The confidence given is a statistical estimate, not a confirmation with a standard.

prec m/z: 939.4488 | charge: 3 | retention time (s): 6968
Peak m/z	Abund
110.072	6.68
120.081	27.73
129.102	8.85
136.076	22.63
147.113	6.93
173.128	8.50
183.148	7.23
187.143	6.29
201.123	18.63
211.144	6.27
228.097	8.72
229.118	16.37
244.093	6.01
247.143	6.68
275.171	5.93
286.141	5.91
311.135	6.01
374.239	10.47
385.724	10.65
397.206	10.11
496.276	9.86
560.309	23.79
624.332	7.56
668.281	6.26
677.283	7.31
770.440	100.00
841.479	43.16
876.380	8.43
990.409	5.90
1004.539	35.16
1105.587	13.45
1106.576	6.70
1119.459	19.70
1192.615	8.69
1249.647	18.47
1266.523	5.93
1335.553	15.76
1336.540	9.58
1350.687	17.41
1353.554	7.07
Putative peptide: VEGDTC(+71.04)SLNEFSITGSTYAPIGEVQK [likely]
Observed mass: 2815.325 Da
Peak labels: 120.081 (immonium F); 129.102 (y1-H2O+); 136.076 (immonium Y); 147.113 (y1+); 183.148 (internal PI-CO); 201.123 (a2+); 211.144 (internal PI); 229.118 (b2+); 244.093 (internal NE); 275.171 (y2+); 286.141 (b3+); 374.239 (y3+); 385.724 (y7++); 397.206 (internal PIGE); 496.276 (internal PIGEV); 560.309 (y5+); 624.332 (internal PIGEVQ); 770.440 (y7+); 841.479 (y8+); 876.380 (b8+); 990.409 (b9+); 1004.539 (y9+); 1105.587 (y10+); 1119.459 (b10+); 1192.615 (y11+); 1249.647 (y12+); 1266.523 (b11+); 1335.553 (b12-H2O+); 1336.540 (b12-NH3+); 1350.687 (y13+); 1353.554 (b12+)

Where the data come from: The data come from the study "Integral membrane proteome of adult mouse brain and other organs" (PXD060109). Origin (species): Mus musculus. Conditions of this sample: genotype: wild type; material: heart; extract: integral membrane fraction (carbonate-extracted); time: adult. Protease used: trypsin.